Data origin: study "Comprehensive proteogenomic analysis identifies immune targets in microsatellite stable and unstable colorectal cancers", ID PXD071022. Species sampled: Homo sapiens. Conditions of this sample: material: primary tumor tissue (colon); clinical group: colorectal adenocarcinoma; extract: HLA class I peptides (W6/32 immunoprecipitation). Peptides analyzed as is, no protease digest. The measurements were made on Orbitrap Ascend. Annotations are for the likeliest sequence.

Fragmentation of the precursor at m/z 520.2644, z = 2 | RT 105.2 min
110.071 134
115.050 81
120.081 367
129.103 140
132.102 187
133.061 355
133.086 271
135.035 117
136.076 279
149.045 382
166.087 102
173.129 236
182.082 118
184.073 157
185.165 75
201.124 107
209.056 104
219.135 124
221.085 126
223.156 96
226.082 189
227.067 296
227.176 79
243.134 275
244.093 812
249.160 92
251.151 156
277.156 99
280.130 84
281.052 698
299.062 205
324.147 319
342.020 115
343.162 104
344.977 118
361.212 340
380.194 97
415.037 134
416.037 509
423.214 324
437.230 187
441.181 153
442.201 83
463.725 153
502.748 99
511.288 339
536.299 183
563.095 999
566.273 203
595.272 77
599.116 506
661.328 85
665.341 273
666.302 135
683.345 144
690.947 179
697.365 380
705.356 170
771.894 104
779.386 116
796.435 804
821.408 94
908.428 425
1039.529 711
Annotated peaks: 132.102 (y1), 511.288 (y4), 697.365 (y5), 796.435 (y6), 244.093 (b2), 343.162 (b3), 666.302 (b5), 779.386 (b6), 908.428 (b7), 243.134 (y2-18), 226.082 (b2-18), 227.067 (b2-17), 1039.529 (precursor), 380.194 (internal-HLE), 423.214 (internal-VWH), 437.230 (internal-WHL), 536.299 (internal-VWHL), 566.273 (internal-WHLE), 110.071 (immonium H)
Sequence: DQVWHLEL
Certainty: very high, 99%
Modified residues: none; Elemental formula: C48H70N12O14; Theoretical neutral mass: 1038.5134 Da; Error: +0.8 ppm; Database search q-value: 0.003